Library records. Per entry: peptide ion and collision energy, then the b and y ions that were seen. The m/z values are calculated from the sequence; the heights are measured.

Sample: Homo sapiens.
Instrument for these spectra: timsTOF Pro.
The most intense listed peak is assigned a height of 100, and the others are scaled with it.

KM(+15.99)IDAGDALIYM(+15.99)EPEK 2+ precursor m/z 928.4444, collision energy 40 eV
373.208 28 y3
389.222 14 b3
504.249 100 b4
575.286 52 b5
649.286 47 y5
747.334 49 b7
812.349 11 y6
925.434 63 y7
931.455 49 b9
1038.518 40 y8
1044.539 9 b10
1109.555 32 y9
1207.603 22 b11
1281.603 34 y11
1352.640 45 y12
1354.638 22 b12

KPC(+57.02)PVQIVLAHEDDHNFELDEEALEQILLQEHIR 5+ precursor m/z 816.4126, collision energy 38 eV
226.155 24 b2
288.203 45 y2
398.227 47 y6²⁺
412.228 41 b7²⁺
425.262 36 y3
454.769 39 y7²⁺
461.763 55 b8²⁺
511.311 55 y8²⁺
518.305 44 b9²⁺
554.305 45 y4
582.307 14 b5
622.353 97 b11²⁺
639.862 35 y10²⁺
682.363 100 y5
696.404 23 y11²⁺
710.365 27 b6
731.922 67 y12²⁺
744.387 32 b13²⁺
795.447 90 y6
796.444 61 y13²⁺
801.901 96 b14²⁺
823.449 15 b7
860.965 62 y14²⁺
908.531 47 y7
918.479 22 y15²⁺
922.518 31 b8
927.452 42 b16²⁺
975.021 29 y16²⁺
1000.986 46 b17²⁺
1021.615 31 y8
1039.542 23 y17²⁺
1065.507 33 b18²⁺
1106.639 46 b10
1113.076 48 y18²⁺
1122.049 32 b19²⁺
1149.674 43 y9
1179.563 7 b20²⁺
1244.084 18 b21²⁺
1278.716 15 y10
1344.124 17 b23²⁺
1465.187 31 b25²⁺

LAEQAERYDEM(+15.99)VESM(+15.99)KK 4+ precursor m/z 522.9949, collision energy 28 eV
275.208 40 y2
369.197 63 y6²⁺
422.243 47 y3
507.236 92 y8²⁺
509.275 100 y4
513.267 50 b5
538.754 77 b9²⁺
603.275 27 b10²⁺
638.318 58 y5
642.309 43 b6
676.793 43 b11²⁺
724.331 25 y11²⁺
737.386 75 y6
788.853 67 y12²⁺
824.371 40 y13²⁺
884.422 18 y7
888.401 22 y14²⁺

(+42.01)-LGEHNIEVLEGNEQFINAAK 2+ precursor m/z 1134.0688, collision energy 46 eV
289.187 100 y3
403.230 95 y4
516.314 90 y5
663.382 80 y6
791.441 66 y7
835.394 21 b7
920.484 32 y8
934.463 34 b8
1034.526 36 y9
1047.547 52 b9
1091.548 55 y10
1176.589 22 b10
1220.591 25 y11
1333.675 19 y12
1347.654 38 b12
1432.743 16 y13
1604.755 26 b14

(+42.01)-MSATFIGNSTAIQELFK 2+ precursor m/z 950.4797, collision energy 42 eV
261.090 88 b2
294.181 67 y2
332.127 75 b3
407.265 64 y3
433.175 100 b4
536.308 75 y4
580.244 73 b5
664.366 82 y5
693.328 60 b6
750.349 52 b7
777.451 62 y6
848.488 15 y7
864.392 64 b8
949.535 79 y8
951.424 42 b9
1036.567 71 y9
1052.472 63 b10
1150.610 52 y10
1207.632 86 y11
1236.593 63 b12
1320.716 34 y12
1568.832 74 y14

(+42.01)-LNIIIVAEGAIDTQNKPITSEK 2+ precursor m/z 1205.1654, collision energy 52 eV
270.145 85 b2
363.187 41 y3
383.229 30 b3
464.235 19 y4
496.313 96 b4
577.319 22 y5
609.397 98 b5
674.372 100 y6
708.465 44 b6
779.503 54 b7
802.467 36 y7
908.545 43 b8
916.510 43 y8
965.567 34 b9
1036.604 76 b10
1044.568 38 y9
1145.616 9 y10
1149.688 58 b11
1260.643 9 y11
1373.727 43 y12
1501.786 37 y14
1630.828 37 y15
1701.865 10 y16